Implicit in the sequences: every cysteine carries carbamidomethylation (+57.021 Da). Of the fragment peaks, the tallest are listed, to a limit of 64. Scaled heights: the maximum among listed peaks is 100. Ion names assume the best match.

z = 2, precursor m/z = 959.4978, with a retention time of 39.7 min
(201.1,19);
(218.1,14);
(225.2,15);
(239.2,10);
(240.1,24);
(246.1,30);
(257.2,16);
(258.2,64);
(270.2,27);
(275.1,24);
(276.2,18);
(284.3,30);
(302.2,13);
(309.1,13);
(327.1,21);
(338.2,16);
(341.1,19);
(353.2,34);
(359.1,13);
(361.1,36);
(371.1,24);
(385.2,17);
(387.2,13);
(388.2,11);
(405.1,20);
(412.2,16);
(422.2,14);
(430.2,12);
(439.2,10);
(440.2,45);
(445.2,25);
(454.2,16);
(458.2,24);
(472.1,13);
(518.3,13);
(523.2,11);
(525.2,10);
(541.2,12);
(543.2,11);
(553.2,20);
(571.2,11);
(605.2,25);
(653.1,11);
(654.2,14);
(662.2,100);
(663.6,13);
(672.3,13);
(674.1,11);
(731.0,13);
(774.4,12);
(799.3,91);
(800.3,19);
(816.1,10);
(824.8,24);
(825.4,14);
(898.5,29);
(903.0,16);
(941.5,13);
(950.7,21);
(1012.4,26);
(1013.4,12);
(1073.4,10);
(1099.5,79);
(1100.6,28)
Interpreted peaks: b3 = 270.2, y2 = 275.1, b4-H2O = 353.2, b4 = 371.1, y3 = 388.2, a5 = 430.2, b5-H2O = 440.2, y4 = 445.2, b5 = 458.2, a6 = 543.2, b6-H2O = 553.2, b6 = 571.2, y5 = 605.2, b7-H2O = 654.2, y6 = 662.2, b7 = 672.3, y13 2+ = 731.0, y14 2+ = 774.4, y7 = 799.3, y7 isotope = 800.3, y17 2+ = 903.0, prec-H2O 2+ = 950.7, y9 = 1012.4, y9 isotope = 1013.4, y10 = 1099.5, y10 isotope = 1100.6
Leading candidate: IGVTSLTFSNVHGCGLQK - 0.99
Modifications: only the fixed ones | Theoretical neutral mass: 1916.9778 Da | Mass error: +1.7 ppm | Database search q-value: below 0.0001 | From protein: Nitrogen regulatory PII-like protein (nrgB, Q07428) | Taxon: Bacillus subtilis | Neutral mass: 1916.981 Da | Order not shown by the fragments: G2-V3, N10-V11, Q17-K18

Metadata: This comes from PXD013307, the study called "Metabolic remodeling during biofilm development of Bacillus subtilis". This sample is of Bacillus subtilis subsp. subtilis NCIB 3610 = ATCC 6051 = DSM 10 origin. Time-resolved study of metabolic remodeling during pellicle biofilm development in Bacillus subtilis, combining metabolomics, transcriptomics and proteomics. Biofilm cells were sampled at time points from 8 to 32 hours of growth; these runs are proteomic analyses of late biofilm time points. The sample: strain: NCIB 3610; material: pellicle biofilm cells; time: 28 h. Enzyme used for proteolysis: trypsin. Fragmentation was carried out by HCD. Fragment masses are of low resolution, good to about 0.5 m/z.